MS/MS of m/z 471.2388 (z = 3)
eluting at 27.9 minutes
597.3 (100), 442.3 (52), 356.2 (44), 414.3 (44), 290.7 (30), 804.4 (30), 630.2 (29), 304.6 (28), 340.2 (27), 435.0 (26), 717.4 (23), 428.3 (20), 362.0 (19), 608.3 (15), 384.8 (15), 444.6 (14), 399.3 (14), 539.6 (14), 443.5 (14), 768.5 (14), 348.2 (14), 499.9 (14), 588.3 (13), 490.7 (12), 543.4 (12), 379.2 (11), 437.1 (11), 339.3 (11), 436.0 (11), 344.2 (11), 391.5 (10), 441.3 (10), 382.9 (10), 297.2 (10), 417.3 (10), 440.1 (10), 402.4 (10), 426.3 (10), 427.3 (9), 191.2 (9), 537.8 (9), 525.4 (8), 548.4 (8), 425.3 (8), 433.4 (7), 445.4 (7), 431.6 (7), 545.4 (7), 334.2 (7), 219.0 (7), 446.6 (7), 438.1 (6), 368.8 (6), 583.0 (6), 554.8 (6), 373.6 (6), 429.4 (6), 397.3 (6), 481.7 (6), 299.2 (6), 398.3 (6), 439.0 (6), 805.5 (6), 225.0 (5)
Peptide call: SHHVFSSSEPLGK, 99%
PTMs: none | Molecular formula: C62H94N18O20 | Mass error: +3.8 ppm | Matched intensity: 35% | Cleavages seen: 7 of 12 | From protein: Inactive tyrosine-protein kinase PRAG1 (Prag1, Q571I4) | Measured neutral mass: 1410.695 Da | Order not fixed by the main ion series: H3-F5, L11-K13
Labelled peaks:
597.3 (100) [n/a], 442.3 (52) [y12+++], 356.2 (44) [n/a], 414.3 (44) [y4], 290.7 (30) [b8+++], 804.4 (30) [y8], 630.2 (29) [n/a], 304.6 (28) [b5++], 340.2 (27) [n/a], 435.0 (26) [n/a], 717.4 (23) [y7], 428.3 (20) [n/a], 362.0 (19) [n/a], 608.3 (15) [b5], 384.8 (15) [n/a], 444.6 (14) [n/a], 399.3 (14) [n/a], 539.6 (14) [n/a], 443.5 (14) [n/a], 768.5 (14) [n/a], 348.2 (14) [b6++], 499.9 (14) [b9++], 588.3 (13) [n/a], 490.7 (12) [n/a], 543.4 (12) [y5], 379.2 (11) [n/a], 437.1 (11) [n/a], 339.3 (11) [b6-H2O++], 436.0 (11) [n/a], 344.2 (11) [n/a], 391.5 (10) [n/a], 441.3 (10) [n/a], 382.9 (10) [b7-H2O++], 297.2 (10) [n/a], 417.3 (10) [n/a], 440.1 (10) [n/a], 402.4 (10) [n/a], 426.3 (10) [b8-H2O++], 427.3 (9) [n/a], 191.2 (9) [n/a], 537.8 (9) [n/a], 525.4 (8) [n/a], 548.4 (8) [b10++], 425.3 (8) [n/a], 433.4 (7) [n/a], 445.4 (7) [n/a], 431.6 (7) [n/a], 545.4 (7) [n/a], 334.2 (7) [a3], 219.0 (7) [n/a], 446.6 (7) [n/a], 438.1 (6) [n/a], 368.8 (6) [n/a], 583.0 (6) [n/a], 554.8 (6) [n/a], 373.6 (6) [n/a], 429.4 (6) [n/a], 397.3 (6) [y4-NH3], 481.7 (6) [n/a], 299.2 (6) [y3-H2O], 398.3 (6) [n/a], 439.0 (6) [n/a], 805.5 (6) [y8 isotope], 225.0 (5) [b2]

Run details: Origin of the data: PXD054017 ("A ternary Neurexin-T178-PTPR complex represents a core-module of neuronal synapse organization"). Species in the dataset: Mus musculus and Rattus norvegicus. Sample conditions: material: brain membrane fraction; treatment: affinity purification with anti-CAC1E; method: Orbitrap Elite, CID top10. Digestion enzyme: trypsin. The data were collected using CID fragmentation. Fragment masses are of low resolution, good to about 0.5 m/z.